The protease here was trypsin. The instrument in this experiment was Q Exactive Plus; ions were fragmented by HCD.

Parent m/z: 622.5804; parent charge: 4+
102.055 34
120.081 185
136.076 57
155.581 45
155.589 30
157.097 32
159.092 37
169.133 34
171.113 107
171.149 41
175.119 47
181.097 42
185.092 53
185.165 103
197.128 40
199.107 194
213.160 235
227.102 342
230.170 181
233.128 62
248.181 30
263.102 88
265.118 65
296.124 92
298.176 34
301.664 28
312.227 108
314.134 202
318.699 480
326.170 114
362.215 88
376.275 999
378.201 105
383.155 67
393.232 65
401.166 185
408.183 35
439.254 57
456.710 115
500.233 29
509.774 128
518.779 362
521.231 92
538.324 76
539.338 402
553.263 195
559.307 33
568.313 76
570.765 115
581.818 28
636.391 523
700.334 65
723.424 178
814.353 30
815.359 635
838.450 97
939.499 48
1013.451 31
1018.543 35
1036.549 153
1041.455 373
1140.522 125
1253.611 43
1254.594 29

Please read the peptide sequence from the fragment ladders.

Charge 4+ and m/z 622.5804 put the neutral mass of the precursor at 2486.292 Da.

y series, reading in from the C-terminus, initial value water plus a proton (19.018):
y1 376.275: +357.257 = K(+229.16)
y2 539.338: +163.063 = Y
y3 636.391: +97.053 = P
y4 723.424: +87.033 = S
y5 838.450: +115.026 = D
y6 939.499: +101.049 = T
y7 1036.549: +97.050 = P
From the last y ion to the whole peptide (MH+): 1450.75 = an unassigned stretch

Reading the b ions from the N-terminus, with a proton (1.007) as the start:
b1 393.232: +392.225 = Y with the terminal +229.16
b2 553.263: +160.031 = C(+57.02)
b3 700.334: +147.071 = F
b4 815.359: +115.025 = D
b6 1041.455: +226.096 = a gap, perhaps E + P
b7 1140.522: +99.067 = V
b8 1253.611: +113.089 = L/I

Given the precursor mass, the b ion at 1253.611 and the y ion at 1036.549 break bonds that are 198.15 apart: tentatively V + V

So far the sequence reads (tmt)-YC(cam)FD[226.096 Da]VL[198.15 Da]PTDSPYK(tmt), with masses in place of the unread parts. L = Leu or Ile.

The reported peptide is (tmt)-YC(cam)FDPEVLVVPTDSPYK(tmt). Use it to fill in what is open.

226.096: PE, 226.095 by calculation
198.15: VV, 198.137 by calculation
Peptide mass: 2486.281 Da (calculated).

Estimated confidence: very strong, 99%
Identified fragments: y1 (376.275), b4 (815.359), y3 (636.391), y3++ (318.699), y2 (539.338), b6 (1041.455), y7++ (518.779), int. PE (227.102), int. VL (213.160), int. PTD (314.134), b2 (553.263), int. PT (199.107), F immonium (120.081), int. PTDS (401.166), intact tag (230.170), y4 (723.424), y7 (1036.549), y7-H2O++ (509.774), b7 (1140.522), int. PEV (326.170), int. VLV (312.227), int. PT-CO (171.113), int. VL-CO (185.165), y5 (838.450), int. PTD-H2O (296.124), y4++ (362.215), int. FD (263.102), y8++ (568.313), int. PEVLV (538.324), b1 (393.232), b3 (700.334), int. PEVL (439.254), Y immonium (136.076), int. SP (185.092), y6 (939.499), b8 (1253.611), int. PT-H2O (181.097), int. VP (197.128), y7-H2O (1018.543), E immonium (102.055), int. VP-CO (169.133), int. VPT (298.176), y8-H2O++ (559.307), int. SP-CO (157.097)